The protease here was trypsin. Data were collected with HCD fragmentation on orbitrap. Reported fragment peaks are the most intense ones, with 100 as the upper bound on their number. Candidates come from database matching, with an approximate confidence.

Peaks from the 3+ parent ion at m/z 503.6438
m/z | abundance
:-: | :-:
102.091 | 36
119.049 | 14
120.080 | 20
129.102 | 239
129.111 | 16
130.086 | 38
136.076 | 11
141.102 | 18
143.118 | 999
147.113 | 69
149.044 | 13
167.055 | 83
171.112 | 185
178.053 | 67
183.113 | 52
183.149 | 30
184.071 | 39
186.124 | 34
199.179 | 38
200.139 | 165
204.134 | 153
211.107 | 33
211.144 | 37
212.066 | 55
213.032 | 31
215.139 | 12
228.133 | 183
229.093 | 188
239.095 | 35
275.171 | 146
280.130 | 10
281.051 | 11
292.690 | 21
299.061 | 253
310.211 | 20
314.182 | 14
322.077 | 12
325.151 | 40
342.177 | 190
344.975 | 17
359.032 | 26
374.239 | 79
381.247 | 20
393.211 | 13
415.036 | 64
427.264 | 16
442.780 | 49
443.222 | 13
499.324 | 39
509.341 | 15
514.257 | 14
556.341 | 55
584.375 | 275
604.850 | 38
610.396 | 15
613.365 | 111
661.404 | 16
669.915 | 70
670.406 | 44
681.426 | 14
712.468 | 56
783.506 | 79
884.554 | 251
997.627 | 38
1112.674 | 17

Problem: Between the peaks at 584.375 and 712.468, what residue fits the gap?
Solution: The two peaks differ by 128.093; this matches lysine (K), residue mass 128.095.

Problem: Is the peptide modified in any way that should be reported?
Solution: Negative.

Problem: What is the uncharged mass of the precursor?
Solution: M = (m/z − 1.00728) × 3 = 1507.910 Da.

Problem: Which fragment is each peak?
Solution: a2 = 143.118, y6 = 584.375, y9 = 884.554, y1-H2O = 129.102, int. LNN = 342.177, int. NN = 229.093, b2 = 171.112, int. LN = 228.133, int. AK = 200.139, y2 = 204.134, y3 = 275.171, y12^2+ = 613.365, y4 = 374.239, y8 = 783.506, y1 = 147.113, y7 = 712.468, y11^2+ = 556.341, y9^2+ = 442.780, y10^2+ = 499.324, y12-NH3^2+ = 604.850, y1-NH3 = 130.086, int. PI = 211.144, y2-H2O = 186.124, int. PI-CO = 183.149, y6^2+ = 292.690, int. PIVA = 381.247, int. PIV = 310.211, int. NNIT = 443.222, int. IT = 215.139

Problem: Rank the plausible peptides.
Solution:
* GLLNNITAKPIVAGK	99%

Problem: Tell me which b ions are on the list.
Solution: b2.